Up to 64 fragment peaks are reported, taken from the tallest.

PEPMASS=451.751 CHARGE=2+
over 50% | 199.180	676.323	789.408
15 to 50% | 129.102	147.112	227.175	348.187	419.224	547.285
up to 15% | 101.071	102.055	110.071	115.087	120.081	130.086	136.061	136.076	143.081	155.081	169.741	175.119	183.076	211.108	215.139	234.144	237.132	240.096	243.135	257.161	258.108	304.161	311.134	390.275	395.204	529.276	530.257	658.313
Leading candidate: ILEQANSK, probability 0.99
Mods: none | Formula: C38H67N11O14 | Theoretical neutral mass: 901.4869 Da | Explained intensity: 82% | Bonds covered: 7 of 7 | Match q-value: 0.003 | Measured neutral mass: 901.487 Da
Peak labels:
- Imm-Q, 101.071
- Imm-E, 102.055
- y(1)-18, 129.102
- y(1)-17, 130.086
- y(1), 147.112
- a(2), 199.180
- LE-28 internal, 215.139
- b(2), 227.175
- y(2), 234.144
- EQ-18 internal, 240.096
- LE internal, 243.135
- EQ internal, 258.108
- y(3), 348.187
- y(7)^2, 395.204
- y(4), 419.224
- y(5)-18, 529.276
- y(5)-17, 530.257
- y(5), 547.285
- y(6)-18, 658.313
- y(6), 676.323
- y(7), 789.408

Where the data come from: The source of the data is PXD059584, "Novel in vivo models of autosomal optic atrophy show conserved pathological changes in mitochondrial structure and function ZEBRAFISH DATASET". Origin (species): Danio rerio. Recorded for this sample: material: larval heads. Digested with trypsin. These spectra were measured on Q Exactive. Fragment m/z values are singly charged equivalents where a charge could be assigned, and as recorded otherwise.